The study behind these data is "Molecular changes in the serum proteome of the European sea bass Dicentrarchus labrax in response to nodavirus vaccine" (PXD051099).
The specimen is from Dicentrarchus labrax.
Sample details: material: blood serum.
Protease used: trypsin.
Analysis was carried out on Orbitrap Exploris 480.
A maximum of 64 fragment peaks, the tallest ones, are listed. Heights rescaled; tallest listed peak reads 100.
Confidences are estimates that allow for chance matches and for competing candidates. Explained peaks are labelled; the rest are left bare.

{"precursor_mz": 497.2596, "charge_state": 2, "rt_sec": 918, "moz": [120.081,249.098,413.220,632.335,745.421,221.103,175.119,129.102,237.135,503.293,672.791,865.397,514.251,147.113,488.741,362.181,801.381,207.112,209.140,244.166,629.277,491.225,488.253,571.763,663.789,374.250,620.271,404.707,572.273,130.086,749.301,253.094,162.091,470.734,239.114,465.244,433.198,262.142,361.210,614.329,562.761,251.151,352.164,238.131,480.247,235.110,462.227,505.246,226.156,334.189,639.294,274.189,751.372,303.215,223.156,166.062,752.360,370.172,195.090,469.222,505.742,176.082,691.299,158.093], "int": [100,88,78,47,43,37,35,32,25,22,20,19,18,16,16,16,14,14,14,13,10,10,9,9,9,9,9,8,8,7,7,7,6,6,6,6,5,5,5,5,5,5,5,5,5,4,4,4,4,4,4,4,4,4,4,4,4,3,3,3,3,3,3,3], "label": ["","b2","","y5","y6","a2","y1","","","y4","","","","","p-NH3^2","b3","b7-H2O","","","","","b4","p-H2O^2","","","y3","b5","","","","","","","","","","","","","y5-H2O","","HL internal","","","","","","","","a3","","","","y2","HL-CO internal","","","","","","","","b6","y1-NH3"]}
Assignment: (pyro)-QHLEEAKR (confidence 0.99)
Modified residues: cyclisation to pyroglutamate on the N-terminus
Elemental formula: C42H68N14O14
Intensity explained: 42%
Backbone bonds with an ion: 6 of 7
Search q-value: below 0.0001
From protein: Apolipoprotein Ba (apoba, A0A8C4DSJ0)
Protein positions: 4314-4321
Protein's organism: Dicentrarchus labrax